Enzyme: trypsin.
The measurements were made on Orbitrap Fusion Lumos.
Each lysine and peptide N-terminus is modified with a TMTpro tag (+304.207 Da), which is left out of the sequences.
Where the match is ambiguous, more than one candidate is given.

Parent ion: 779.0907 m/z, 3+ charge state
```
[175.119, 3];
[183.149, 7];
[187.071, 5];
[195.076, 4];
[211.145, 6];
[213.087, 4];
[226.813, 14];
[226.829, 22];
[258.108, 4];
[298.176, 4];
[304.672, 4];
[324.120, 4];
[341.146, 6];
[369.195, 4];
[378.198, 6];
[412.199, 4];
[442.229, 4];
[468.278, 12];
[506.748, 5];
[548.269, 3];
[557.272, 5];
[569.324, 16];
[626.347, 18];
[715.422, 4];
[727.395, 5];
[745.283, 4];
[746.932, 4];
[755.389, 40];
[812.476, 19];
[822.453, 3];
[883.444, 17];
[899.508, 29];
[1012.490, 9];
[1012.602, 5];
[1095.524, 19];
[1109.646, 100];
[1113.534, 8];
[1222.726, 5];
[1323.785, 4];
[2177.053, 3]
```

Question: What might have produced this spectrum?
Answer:
1) YTGEQETLPLSPQWILR [firm]

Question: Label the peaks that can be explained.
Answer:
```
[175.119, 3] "y1";
[183.149, 7] "internal LP-CO";
[187.071, 5] "internal GE";
[195.076, 4] "?";
[211.145, 6] "internal LP";
[213.087, 4] "?";
[226.813, 14] "?";
[226.829, 22] "?";
[258.108, 4] "internal EQ";
[298.176, 4] "internal PLS";
[304.672, 4] "?";
[324.120, 4] "?";
[341.146, 6] "?";
[369.195, 4] "?";
[378.198, 6] "?";
[412.199, 4] "internal PQW";
[442.229, 4] "?";
[468.278, 12] "b1";
[506.748, 5] "?";
[548.269, 3] "?";
[557.272, 5] "?";
[569.324, 16] "b2";
[626.347, 18] "b3";
[715.422, 4] "y5";
[727.395, 5] "a4";
[745.283, 4] "?";
[746.932, 4] "?";
[755.389, 40] "b4";
[812.476, 19] "y6";
[822.453, 3] "?";
[883.444, 17] "b5";
[899.508, 29] "y7";
[1012.490, 9] "b6";
[1012.602, 5] "y8";
[1095.524, 19] "b7-H2O";
[1109.646, 100] "y9";
[1113.534, 8] "b7";
[1222.726, 5] "y10";
[1323.785, 4] "y11";
[2177.053, 3] "?"
```

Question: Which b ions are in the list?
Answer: b1, b2, b3, b4, b5, b6 and b7.